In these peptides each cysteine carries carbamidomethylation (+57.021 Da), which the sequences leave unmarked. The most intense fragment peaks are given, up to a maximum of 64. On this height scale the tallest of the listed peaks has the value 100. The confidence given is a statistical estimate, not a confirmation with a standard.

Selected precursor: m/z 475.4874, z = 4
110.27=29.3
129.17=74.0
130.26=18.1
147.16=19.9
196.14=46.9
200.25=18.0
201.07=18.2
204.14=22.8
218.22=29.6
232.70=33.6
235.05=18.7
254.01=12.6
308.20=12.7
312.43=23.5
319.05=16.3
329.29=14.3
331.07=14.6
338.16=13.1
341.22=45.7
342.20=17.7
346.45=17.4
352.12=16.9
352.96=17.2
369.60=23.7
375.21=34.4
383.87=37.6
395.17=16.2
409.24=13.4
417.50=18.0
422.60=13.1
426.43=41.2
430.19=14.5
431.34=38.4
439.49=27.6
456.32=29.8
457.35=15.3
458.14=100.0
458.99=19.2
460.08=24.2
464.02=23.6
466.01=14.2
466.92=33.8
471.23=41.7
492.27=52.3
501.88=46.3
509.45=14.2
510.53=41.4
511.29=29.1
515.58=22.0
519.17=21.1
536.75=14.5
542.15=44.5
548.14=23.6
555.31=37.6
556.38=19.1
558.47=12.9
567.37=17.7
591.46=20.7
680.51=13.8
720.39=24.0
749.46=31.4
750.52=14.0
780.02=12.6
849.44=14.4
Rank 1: [+27.9949]-TKPHCNIGTIGHVDHGK, probability 30%
Peak labels: y1-H2O at 129.17, y1 at 147.16, y2 at 204.14, b3-NH3 at 338.16, y3 at 341.22, y7++ at 375.21, b6++ at 383.87, y4 at 456.32, parent-H2O++++ at 471.23, b4 at 492.27, b9++ at 519.17, y5 at 555.31, y7 at 749.46, y7 13C at 750.52, b14++ at 780.02

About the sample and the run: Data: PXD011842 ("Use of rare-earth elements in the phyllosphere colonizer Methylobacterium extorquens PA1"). Sample origin: Methylorubrum extorquens PA1. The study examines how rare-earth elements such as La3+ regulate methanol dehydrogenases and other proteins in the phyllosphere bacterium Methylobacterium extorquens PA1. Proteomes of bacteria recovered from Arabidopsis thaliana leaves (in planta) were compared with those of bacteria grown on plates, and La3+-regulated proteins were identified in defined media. Sample details: strain: PA1; material: bacterial cells. The proteins had been digested by trypsin. MS/MS on Orbitrap Fusion, fragmentation by HCD. Fragment tolerance: 0.5 m/z.